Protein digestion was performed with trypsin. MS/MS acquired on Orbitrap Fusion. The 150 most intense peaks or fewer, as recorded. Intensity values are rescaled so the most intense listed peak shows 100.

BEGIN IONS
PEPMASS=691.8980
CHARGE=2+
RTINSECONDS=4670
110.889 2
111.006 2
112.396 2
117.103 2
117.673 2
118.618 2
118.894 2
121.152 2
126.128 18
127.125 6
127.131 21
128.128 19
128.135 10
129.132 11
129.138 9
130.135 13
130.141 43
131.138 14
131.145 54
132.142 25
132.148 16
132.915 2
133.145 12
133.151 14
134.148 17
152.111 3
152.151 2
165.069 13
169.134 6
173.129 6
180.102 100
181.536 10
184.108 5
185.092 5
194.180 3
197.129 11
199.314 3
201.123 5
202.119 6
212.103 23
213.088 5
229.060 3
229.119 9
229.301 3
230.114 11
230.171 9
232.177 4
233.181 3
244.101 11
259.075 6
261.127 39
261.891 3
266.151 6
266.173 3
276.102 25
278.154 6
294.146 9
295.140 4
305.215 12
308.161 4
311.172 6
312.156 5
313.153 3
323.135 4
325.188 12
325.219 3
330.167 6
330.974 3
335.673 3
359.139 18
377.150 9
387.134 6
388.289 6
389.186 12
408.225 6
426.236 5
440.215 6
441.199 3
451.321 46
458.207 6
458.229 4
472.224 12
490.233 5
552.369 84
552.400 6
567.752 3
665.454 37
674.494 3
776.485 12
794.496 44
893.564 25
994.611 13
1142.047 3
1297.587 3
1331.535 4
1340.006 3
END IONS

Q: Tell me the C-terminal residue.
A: Lysine, written K.

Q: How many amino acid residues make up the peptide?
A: Peptide length = 9 residues.

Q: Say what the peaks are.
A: 451.32 is y1, 552.37 is y2, 665.45 is y3, 794.50 is y4, 893.56 is y5, 994.61 is y6, 261.13 is b2, 389.19 is b3, 490.23 is b4, 776.49 is y4-18, 197.13 is b2-64, 325.19 is b3-64, 426.24 is b4-64, 472.22 is b4-18, 173.13 is TV-28 internal, 201.12 is TV internal, 202.12 is QT-28 internal, 212.10 is QT-18 internal, 229.12 is VE internal, 230.11 is QT internal, 276.10 is M(+15.99)Q internal, 312.16 is TVE-18 internal, 330.17 is TVE internal, 359.14 is M(+15.99)QT-18 internal, 377.15 is M(+15.99)QT internal, 458.23 is QTVE internal, 305.22 is tag ion, 126.13 is reporter, 127.13 is reporter, 127.13 is reporter, 128.13 is reporter, 128.14 is reporter, 129.13 is reporter, 129.14 is reporter, 130.14 is reporter, 130.14 is reporter, 131.14 is reporter, 131.15 is reporter, 132.14 is reporter, 132.15 is reporter, 133.15 is reporter, 133.15 is reporter, 134.15 is reporter

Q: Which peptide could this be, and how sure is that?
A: IM(+15.99)QTVEITK(+304.21) [high]

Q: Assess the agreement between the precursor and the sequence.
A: With a calculated m/z of 691.8978, the error comes to +0.2 ppm.

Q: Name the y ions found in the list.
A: y1, y2, y3, y4, y5 and y6.